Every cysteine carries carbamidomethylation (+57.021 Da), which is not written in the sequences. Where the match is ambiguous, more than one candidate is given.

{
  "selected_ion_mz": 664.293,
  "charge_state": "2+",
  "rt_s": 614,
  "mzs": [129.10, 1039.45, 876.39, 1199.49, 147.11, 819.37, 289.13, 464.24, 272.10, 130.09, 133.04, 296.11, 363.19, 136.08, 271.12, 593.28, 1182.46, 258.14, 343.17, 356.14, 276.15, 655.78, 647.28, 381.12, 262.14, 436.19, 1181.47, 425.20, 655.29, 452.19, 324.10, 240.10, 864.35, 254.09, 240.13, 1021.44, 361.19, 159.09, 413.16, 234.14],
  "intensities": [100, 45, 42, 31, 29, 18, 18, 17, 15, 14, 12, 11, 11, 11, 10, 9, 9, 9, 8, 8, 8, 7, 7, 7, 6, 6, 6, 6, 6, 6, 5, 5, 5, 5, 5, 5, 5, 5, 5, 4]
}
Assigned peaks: 147.11 (y(1)) | 276.15 (y(2)) | 363.19 (y(3)) | 464.24 (y(4)) | 593.28 (y(5)) | 819.37 (y(7)) | 876.39 (y(8)) | 1039.45 (y(9)) | 1199.49 (y(10)) | 289.13 (b(2)) | 452.19 (b(3)) | 864.35 (b(7)) | 1181.47 (b(10)) | 129.10 (y(1)-H2O) | 130.09 (y(1)-NH3) | 258.14 (y(2)-H2O) | 1021.44 (y(9)-H2O) | 1182.46 (y(10)-NH3) | 271.12 (b(2)-H2O) | 272.10 (b(2)-NH3) | 655.29 (precursor-H2O^2) | 655.78 (precursor-NH3^2) | 296.11 (internal CY-CO) | 324.10 (internal CY) | 356.14 (internal PEE) | 381.12 (internal CYG) | 413.16 (internal GPEE) | 133.04 (imm(C(cam))) | 136.08 (imm(Y))
Call: KCYGPEETSEK
Conf.: strong, 90%
Elemental formula: C55H86N14O22S; Backbone bonds with an ion: 9 of 10; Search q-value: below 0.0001; Measured neutral mass: 1326.571 Da; Order not fixed by the main ion series: P5-E6

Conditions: The sample was digested using trypsin. Measured on Q Exactive (HCD).